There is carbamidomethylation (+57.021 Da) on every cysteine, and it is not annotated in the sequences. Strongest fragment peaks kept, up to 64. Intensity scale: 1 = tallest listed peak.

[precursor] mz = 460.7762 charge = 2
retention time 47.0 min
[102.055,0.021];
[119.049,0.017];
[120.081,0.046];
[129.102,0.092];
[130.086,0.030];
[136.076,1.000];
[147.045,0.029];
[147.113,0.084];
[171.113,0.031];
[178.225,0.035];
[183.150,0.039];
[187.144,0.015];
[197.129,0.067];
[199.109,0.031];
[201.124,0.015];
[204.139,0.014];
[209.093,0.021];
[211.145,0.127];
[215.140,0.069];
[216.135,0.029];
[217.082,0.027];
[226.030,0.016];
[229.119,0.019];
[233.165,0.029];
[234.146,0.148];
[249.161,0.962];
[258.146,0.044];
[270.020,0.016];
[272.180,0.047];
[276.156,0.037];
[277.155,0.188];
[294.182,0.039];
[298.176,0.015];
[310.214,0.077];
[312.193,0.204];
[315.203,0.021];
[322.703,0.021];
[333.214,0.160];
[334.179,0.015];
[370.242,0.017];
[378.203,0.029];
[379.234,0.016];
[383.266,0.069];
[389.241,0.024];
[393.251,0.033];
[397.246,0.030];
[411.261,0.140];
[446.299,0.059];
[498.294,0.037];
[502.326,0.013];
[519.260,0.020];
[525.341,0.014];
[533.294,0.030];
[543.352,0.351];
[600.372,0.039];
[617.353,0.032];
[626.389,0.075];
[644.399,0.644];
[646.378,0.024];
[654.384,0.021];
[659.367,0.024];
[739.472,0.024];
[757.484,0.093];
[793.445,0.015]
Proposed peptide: YITPLVSK
Est. probability: 0.99
Competing matches: none in contention
Modifications: none
Chemical formula: C44H73N9O12
Monoisotopic mass: 919.5379 Da
Precursor error: -0.0 ppm
Cleavages seen: 7 of 7
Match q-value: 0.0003
From protein: DNA polymerase (PBANKA_0613200, A0A509AH41)
Protein positions: 901-908
Peak annotations: 136.076 = imm. Y, 249.161 = a(2), 644.399 = y(6), 543.352 = y(5), 312.193 = internal ITP, 277.155 = b(2), 333.214 = y(3), 234.146 = y(2), 411.261 = internal TPLV, 211.145 = internal PL, 757.484 = y(7), 129.102 = y(1)-H2O, 147.113 = y(1), 310.214 = internal PLV, 626.389 = y(6)-H2O, 215.140 = y(4)-NH3++, 446.299 = y(4), 272.180 = y(5)++, 183.150 = internal PL-CO, 294.182 = internal ITP-H2O, 171.113 = internal TP-CO, 199.109 = internal TP, 130.086 = y(1)-NH3, 397.246 = internal PLVS, 378.203 = b(3), 216.135 = y(2)-H2O, 739.472 = y(7)-H2O, 315.203 = y(3)-H2O, 322.703 = y(6)++, 370.242 = y(7)-H2O++, 525.341 = y(5)-H2O

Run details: Taxon: Plasmodium berghei ANKA. Sample details: strain: ANKA. Protein cleavage by trypsin. Mass spectrometer: Orbitrap Fusion Lumos.